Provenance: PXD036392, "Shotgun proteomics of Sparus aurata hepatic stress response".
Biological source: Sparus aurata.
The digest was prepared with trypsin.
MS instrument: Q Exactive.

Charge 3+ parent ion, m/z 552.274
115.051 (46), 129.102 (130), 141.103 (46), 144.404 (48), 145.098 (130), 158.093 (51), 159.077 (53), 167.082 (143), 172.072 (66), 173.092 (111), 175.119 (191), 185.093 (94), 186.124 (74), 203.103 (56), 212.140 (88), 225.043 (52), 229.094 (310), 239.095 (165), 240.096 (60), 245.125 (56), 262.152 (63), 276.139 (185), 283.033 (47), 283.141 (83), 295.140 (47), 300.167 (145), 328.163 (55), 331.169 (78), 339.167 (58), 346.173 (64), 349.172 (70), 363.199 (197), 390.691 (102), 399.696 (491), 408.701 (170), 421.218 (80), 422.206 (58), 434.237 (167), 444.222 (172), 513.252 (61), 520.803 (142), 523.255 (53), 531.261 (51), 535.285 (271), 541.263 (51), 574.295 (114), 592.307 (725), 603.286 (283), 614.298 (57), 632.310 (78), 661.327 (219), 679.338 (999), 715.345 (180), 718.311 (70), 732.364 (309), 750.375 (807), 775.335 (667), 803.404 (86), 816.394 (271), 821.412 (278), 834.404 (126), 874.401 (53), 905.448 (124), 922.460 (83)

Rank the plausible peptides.
KM(ox)PASTTTAASGTATSR [firm]

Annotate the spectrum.
679.34 → y7+
750.38 → y8+
592.31 → y6+
732.36 → y8-H2O+
821.41 → y9+
535.29 → y5+
816.39 → b8-H2O+
661.33 → y7-H2O+
363.20 → y3+
175.12 → y1+
276.14 → b2+
715.35 → b7-H2O+
408.70 → b8-H2O++
434.24 → y4+
145.10 → int(TA-CO)
834.40 → b8+
905.45 → b9+
574.30 → y6-H2O+
173.09 → int(TA)
185.09 → int(TT-H2O)
212.14 → b2-CH4SO+
803.40 → y9-H2O+
922.46 → y10+
331.17 → y7-H2O++
632.31 → b6+
346.17 → y3-NH3+
262.15 → y2+
513.25 → b5-H2O+
614.30 → b6-H2O+
203.10 → int(TT)
245.13 → y2-NH3+
523.26 → b11-H2O++
159.08 → int(AS)
158.09 → y1-NH3+
531.26 → b5+

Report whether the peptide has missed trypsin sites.
Cleavage was missed after K1, for a total of 1.